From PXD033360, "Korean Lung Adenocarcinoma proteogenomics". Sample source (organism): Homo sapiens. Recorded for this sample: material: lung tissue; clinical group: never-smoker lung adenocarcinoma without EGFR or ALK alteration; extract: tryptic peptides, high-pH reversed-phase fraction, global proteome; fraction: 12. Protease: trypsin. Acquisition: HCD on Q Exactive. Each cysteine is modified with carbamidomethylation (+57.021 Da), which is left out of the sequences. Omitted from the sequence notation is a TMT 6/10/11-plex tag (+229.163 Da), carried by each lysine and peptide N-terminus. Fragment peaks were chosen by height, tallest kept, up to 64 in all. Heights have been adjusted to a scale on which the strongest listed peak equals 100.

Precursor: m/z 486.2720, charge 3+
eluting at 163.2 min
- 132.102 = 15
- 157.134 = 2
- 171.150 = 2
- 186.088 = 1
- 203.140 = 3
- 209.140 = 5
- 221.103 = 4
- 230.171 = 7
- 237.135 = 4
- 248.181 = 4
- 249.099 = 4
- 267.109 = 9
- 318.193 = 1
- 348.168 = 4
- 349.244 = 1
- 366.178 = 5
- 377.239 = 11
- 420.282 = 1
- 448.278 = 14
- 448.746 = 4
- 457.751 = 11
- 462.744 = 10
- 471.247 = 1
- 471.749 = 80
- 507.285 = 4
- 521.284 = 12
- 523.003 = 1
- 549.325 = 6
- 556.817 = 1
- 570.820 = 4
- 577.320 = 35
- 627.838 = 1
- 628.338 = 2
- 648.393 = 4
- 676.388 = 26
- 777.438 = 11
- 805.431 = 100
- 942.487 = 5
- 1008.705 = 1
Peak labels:
mz,ion
132.10,y(1) +I
203.14,y(2) +A
377.24,b(1) +F
448.28,b(2) +A
577.32,b(3) +E
676.39,b(4) +V
805.43,b(5) +E
942.49,b(6) +H
471.75,b(6)++
521.28,b(7)++ +V
570.82,b(8)++ +V
627.84,b(9)++ +N
462.74,b(6)-H2O++
349.24,a(1)
420.28,a(2)
549.33,a(3)
648.39,a(4)
777.44,a(5)
186.09,internal NA
209.14,internal HV-CO
237.14,internal HV
249.10,internal EH-H2O
267.11,internal EH
348.17,internal VEH-H2O
366.18,internal VEH
230.17,whole tag
Matches:
1. FAEVEHVVNAI, probability 99%
Elemental formula: C64[13C]4H106N15[15N]O19; Calculated mass: 1455.7925 Da; Precursor error: +1.2 ppm; Share of listed intensity explained: 91%; Bonds covered: 10 of 10; Protein match: L-xylulose reductase (DCXR, Q7Z4W1); Measured neutral mass: 1455.794 Da; Specificity: one end was not made by the enzyme; Residues whose order the peaks leave open: none